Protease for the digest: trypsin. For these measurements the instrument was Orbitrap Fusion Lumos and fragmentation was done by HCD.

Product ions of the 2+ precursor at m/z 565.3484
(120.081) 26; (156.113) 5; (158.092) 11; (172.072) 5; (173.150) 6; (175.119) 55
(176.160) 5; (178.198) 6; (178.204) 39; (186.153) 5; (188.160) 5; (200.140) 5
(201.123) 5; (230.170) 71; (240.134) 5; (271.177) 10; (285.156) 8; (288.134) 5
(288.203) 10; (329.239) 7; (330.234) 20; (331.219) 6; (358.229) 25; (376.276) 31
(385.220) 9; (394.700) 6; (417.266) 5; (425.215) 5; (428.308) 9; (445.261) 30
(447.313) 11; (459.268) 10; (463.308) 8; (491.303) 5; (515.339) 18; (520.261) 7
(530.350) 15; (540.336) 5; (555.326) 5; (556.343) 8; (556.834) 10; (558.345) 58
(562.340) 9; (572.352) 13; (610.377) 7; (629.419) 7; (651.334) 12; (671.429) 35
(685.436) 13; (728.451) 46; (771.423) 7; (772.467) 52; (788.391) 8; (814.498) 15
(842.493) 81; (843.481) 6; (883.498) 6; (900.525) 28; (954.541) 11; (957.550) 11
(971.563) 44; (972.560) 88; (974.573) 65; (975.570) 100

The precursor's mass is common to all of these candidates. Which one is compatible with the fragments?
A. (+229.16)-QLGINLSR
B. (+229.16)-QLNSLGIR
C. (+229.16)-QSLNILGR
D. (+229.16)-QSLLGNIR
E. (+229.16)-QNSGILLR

Pick D, (+229.16)-QSLLGNIR. The counts of b and y ions that match are 3 for A, 5 for B, 7 for C, 12 for D and 5 for E.

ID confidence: 99%
Marked peaks:
- b6, 842.493
- tag ion, 230.170
- b3, 558.345
- y1, 175.119
- y7, 772.467
- b5, 728.451
- b4, 671.429
- b2, 445.261
- b1, 358.229
- a1, 330.234
- a3, 530.350
- a6, 814.498
- y5, 572.352
- y6, 685.436
- y1-NH3, 158.092
- y2, 288.203
- precursor-NH3++, 556.834
- y2-NH3, 271.177
- y4, 459.268
- y3-NH3, 385.220
- precursor-H2O++, 556.343
- int(LGN), 285.156
- int(SL), 201.123
- int(GN), 172.072
- a2, 417.266
- b3-H2O, 540.336
- y5-NH3, 555.326